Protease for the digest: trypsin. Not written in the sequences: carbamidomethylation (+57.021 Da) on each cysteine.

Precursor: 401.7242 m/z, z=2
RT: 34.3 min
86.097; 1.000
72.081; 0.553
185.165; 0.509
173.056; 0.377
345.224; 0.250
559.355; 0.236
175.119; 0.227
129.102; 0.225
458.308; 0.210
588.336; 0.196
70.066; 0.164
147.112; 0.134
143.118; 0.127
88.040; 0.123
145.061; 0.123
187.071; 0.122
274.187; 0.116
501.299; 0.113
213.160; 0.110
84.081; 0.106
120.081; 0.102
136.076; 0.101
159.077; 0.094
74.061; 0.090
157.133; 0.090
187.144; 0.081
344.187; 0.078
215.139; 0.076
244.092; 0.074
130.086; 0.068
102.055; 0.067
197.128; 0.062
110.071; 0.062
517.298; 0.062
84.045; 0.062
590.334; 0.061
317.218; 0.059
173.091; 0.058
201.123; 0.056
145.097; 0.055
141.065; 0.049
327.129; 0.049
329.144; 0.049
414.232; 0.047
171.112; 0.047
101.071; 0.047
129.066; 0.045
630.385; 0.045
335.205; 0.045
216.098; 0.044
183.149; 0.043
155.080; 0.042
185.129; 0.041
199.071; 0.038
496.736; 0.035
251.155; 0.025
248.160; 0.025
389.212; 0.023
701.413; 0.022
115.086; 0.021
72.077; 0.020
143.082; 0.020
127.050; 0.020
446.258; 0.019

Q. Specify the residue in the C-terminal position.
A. It is arginine (R).

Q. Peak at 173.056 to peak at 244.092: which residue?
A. Subtraction gives 71.036, which matches the residue mass of alanine (A) (71.037).

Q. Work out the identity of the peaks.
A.
y1: 175.119
y2: 274.187
y3: 345.224
y4: 458.308
y5: 559.355
b2: 173.056
b3: 244.092
y7-H2O^2: 335.205
b4-H2O: 327.129
a1: 88.040
a2: 145.061
a3: 216.098
int. GA-CO: 101.071
int. GA: 129.066
int. AV-CO: 143.118
int. AT-CO: 145.097
int. AT-H2O: 155.080
int. LA-CO: 157.133
int. AV: 171.112
int. AT: 173.091
int. LA: 185.129
int. TL-CO: 187.144
int. TL-H2O: 197.128
int. TL: 215.139
immonium V: 72.081
immonium T: 74.061
immonium L/I: 86.097

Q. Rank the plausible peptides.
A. DGATLAVR
Match probability: 0.99

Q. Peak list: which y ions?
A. y1, y2, y3, y4 and y5.